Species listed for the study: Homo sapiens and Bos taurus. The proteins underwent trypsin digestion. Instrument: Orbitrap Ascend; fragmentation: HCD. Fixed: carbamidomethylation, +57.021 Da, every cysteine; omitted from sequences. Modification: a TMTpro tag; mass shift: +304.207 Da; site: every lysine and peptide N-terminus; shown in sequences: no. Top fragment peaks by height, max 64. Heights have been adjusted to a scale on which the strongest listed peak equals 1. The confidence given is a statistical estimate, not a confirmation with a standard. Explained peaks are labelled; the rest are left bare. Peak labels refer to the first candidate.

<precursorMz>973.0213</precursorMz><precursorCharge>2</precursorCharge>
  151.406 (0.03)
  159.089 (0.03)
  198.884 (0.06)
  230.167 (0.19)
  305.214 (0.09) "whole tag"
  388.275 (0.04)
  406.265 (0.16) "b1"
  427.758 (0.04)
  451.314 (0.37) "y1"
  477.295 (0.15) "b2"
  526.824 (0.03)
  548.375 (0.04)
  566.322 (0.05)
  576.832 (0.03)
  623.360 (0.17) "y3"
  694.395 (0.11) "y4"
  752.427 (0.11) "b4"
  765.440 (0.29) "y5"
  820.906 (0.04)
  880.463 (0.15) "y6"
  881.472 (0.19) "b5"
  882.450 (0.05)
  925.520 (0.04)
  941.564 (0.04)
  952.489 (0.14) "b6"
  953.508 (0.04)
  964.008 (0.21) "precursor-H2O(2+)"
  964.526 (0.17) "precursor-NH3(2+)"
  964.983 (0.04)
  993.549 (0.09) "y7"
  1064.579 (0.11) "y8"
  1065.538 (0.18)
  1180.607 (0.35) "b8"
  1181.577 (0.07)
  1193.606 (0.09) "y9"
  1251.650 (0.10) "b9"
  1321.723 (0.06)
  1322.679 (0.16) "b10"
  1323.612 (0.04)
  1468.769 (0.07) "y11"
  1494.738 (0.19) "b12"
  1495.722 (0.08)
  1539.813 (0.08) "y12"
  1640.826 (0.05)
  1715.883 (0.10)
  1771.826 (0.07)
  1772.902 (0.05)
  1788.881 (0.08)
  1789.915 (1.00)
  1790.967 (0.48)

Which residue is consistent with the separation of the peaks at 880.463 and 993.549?
That is a gap of 113.086, so it matches leucine or isoleucine (L/I) (residue mass 113.084).

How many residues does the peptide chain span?
The peptide is 13 residues long.

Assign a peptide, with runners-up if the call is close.
TAFQEALDAAGDK
Certainty: 99%

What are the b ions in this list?
b1, b2, b4, b5, b6, b8, b9, b10 and b12.

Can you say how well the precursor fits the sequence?
By calculation the m/z is 973.0298, which means an error of -8.7 ppm.

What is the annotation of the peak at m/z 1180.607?
The peak at m/z 1180.607 is b8: the first 8 residues (TAFQEALD), charge 1+.

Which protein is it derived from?
Thioredoxin (TXN, P10599, Homo sapiens), residues 9 to 21.